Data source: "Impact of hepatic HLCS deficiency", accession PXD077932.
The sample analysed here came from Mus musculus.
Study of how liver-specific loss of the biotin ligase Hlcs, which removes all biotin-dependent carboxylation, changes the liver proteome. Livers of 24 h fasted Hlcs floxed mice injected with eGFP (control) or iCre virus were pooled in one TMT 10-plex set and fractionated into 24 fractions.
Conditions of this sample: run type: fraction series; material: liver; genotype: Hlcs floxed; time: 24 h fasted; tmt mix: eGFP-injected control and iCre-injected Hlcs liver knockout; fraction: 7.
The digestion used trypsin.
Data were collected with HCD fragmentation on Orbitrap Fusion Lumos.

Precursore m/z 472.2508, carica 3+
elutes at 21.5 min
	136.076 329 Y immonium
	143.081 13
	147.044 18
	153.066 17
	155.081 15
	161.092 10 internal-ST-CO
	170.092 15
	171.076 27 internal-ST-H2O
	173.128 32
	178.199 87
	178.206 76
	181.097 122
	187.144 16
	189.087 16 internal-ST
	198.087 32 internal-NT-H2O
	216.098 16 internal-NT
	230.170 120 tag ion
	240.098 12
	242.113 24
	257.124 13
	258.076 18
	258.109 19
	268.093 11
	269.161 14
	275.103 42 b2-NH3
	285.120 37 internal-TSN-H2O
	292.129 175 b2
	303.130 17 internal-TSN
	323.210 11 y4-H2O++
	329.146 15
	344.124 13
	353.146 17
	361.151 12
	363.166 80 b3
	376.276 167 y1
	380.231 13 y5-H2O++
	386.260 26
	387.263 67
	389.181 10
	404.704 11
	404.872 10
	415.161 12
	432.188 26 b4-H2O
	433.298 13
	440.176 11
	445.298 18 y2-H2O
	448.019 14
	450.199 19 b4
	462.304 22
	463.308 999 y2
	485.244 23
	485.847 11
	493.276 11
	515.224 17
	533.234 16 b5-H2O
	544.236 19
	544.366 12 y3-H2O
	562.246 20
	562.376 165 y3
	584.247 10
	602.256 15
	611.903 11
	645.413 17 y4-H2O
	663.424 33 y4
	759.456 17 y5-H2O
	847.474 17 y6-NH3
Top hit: YQASTSNTVSK(tmt) (99%)
Elemental formula: C57[13C]4H100N15[15N]O22; Calculated mass: 1413.7303 Da; Precursor error: +0.2 ppm; Share of listed intensity explained: 73%; Cleavages seen: 7 of 10; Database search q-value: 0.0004; From protein: Caveolae-associated protein 2 (Cavin2, Q63918); Position in protein: 103-113; Neutral mass: 1413.731 Da; Order taken from the database: Y1-Q2, T5-N7